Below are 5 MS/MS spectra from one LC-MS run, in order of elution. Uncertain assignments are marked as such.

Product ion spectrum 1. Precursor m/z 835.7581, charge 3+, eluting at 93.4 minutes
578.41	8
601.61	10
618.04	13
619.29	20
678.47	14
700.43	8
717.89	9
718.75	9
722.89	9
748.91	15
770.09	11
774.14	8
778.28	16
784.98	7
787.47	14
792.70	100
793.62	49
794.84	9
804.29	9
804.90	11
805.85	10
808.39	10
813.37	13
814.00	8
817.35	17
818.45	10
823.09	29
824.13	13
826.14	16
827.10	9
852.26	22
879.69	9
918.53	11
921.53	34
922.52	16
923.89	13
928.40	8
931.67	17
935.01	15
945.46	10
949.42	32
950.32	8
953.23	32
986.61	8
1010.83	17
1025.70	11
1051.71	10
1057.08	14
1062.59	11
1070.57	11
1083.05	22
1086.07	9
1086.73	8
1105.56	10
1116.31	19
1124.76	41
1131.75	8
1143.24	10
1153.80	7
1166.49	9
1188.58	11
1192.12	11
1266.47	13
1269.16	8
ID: KKEVDAIHPGYGFLSENPEFAR at M+1 (probable)
Fragment matches:
619.29: y5
792.70: y14 2+
921.53: b8
922.52: b8 iso1
949.42: y8
950.32: y8 iso1
953.23: y17 2+
1062.59: y9
1124.76: y20 2+
1188.58: y21 2+
1266.47: y11

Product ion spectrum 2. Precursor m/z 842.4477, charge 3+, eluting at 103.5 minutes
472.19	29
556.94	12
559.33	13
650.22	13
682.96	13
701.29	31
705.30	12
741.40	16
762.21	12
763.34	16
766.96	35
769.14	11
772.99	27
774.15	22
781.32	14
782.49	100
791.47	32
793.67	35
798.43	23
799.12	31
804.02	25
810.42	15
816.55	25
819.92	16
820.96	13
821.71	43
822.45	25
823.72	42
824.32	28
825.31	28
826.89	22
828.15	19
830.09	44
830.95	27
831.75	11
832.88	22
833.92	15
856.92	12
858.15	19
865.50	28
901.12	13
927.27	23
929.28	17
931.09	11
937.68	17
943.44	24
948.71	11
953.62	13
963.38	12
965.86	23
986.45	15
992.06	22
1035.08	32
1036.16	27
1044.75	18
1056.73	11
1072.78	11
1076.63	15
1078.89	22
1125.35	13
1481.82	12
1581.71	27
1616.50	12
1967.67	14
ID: VGAENIIISNTPIGTTPPVPENYK at M+1 (uncertain)
Fragment matches:
472.19: y8 2+
650.22: y5
741.40: b15 2+
782.49: b16-H2O 2+ or a8
791.47: b16 2+
810.42: b8
858.15: y16 2+
929.28: b19-H2O 2+
943.44: y8
986.45: b20 2+
1044.75: y9
1581.71: b16

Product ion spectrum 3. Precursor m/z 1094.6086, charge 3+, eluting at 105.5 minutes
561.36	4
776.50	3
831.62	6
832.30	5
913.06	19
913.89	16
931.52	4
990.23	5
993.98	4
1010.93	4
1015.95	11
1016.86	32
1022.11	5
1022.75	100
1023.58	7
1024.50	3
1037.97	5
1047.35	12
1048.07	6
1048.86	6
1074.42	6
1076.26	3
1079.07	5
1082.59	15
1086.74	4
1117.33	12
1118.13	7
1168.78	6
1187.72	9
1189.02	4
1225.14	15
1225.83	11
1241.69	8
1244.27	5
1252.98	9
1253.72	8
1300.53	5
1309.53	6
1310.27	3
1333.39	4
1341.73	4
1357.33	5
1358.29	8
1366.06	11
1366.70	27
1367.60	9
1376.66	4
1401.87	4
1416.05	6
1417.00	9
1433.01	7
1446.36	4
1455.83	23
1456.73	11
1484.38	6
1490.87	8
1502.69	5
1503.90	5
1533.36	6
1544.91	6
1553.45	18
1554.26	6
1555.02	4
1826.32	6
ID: SKPHVNIGTIGHVDHGKTTLTAAITTVLNKR at M+2 (uncertain) / SKPHVN[+0.9840]IGTIGHVDHGKTTLTAAITTVLNKR at M+1 (uncertain)
The extra dalton could be deamidation or an isotope peak.
Fragment matches for the first candidate:
776.50: b7
831.62: y7
913.06: y17 2+
1047.35: b20 2+
1086.74: y10
1117.33: y21 2+
1168.78: b23 2+
1187.72: y11
1225.14: b24 2+
1241.69: b12
1252.98: y24 2+
1309.53: y25 2+
1357.33: y26-H2O 2+
1366.06: y26 2+
1401.87: y13
1416.05: y27 2+
1455.83: b14
1456.73: b14 iso1
1484.38: y28 2+
1553.45: b30 2+

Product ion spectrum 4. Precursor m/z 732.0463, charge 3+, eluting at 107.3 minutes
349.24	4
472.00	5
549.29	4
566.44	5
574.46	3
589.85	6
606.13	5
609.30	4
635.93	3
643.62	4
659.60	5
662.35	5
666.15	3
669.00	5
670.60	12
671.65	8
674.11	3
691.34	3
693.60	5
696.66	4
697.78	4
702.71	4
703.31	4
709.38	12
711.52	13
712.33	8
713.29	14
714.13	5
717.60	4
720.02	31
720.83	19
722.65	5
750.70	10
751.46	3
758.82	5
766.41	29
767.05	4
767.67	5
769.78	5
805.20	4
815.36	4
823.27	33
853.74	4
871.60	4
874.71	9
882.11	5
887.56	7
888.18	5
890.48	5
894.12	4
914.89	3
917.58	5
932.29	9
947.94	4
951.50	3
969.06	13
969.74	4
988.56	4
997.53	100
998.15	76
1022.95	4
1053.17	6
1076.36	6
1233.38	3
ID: AQGYEIGTSLLEEDKIDLAK at M+1 (probable)
Fragment matches:
549.29: b5
662.35: b6
670.60: y6-NH3
766.41: y14 2+
823.27: y15 2+
874.71: b16 2+
887.56: y16 2+
932.29: b17 2+
969.06: y17 2+
997.53: y18 2+

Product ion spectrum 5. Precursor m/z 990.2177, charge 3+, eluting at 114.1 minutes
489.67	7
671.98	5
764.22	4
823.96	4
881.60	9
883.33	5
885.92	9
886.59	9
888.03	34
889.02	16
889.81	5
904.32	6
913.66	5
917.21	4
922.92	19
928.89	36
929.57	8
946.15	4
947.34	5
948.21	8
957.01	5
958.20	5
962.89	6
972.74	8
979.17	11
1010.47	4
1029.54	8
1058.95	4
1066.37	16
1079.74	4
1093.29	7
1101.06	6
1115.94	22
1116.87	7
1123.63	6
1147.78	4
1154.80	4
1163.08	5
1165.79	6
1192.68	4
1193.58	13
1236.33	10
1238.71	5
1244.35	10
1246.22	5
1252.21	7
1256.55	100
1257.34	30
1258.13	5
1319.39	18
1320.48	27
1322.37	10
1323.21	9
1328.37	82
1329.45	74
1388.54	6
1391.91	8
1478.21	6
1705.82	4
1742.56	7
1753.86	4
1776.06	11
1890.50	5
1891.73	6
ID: ALKPAGTVVQLDPQESADFLLEKLKEK at M+1 (uncertain) / ALKPAGTVVQLDPQ[+0.9840]ESADFLLEKLKEK (outside chance)
The extra dalton could be deamidation or an isotope peak.
Fragment matches for the first candidate:
885.92: y24 3+
888.03: y15 2+
928.89: y25 3+
1066.37: y18 2+
1115.94: y19 2+
1147.78: y9
1193.58: b12
1244.35: y22 2+
1319.39: y24-H2O 2+
1328.37: y24 2+
1705.82: b17

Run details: Taxonomy: Eubacterium maltosivorans. Sample conditions: material: cells; time: late exponential phase. The digest was prepared with trypsin. Precursors were fragmented using CID; instrument: LTQ Orbitrap. The fragment scans are low resolution (about ±0.5 m/z).